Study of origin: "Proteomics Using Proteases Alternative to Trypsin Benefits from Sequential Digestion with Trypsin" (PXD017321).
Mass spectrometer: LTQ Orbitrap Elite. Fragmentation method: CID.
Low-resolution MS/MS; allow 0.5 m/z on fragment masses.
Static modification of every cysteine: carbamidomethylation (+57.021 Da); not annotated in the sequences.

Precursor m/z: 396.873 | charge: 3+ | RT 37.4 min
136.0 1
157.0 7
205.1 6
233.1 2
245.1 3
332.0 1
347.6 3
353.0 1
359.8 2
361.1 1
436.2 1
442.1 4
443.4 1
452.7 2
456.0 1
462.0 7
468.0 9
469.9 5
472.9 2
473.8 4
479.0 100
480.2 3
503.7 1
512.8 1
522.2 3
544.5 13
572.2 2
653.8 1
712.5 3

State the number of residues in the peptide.
It has 10 residues.

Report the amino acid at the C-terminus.
Glutamate, written E.

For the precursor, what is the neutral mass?
With 1.00728 as the proton mass, (m/z − 1.00728) × 3 = 1187.597 Da.

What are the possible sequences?
TMARIQKDPE
P(correct): 99%

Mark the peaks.
479.0,y8++
544.5,y9++
205.1,a2+
442.1,b4-H2O+
245.1,y2+
233.1,b2+
472.9,b8++

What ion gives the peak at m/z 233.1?
m/z 233.1 represents b2+, namely the first 2 residues (TM), charge 1+.

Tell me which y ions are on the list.
y2, y8 and y9.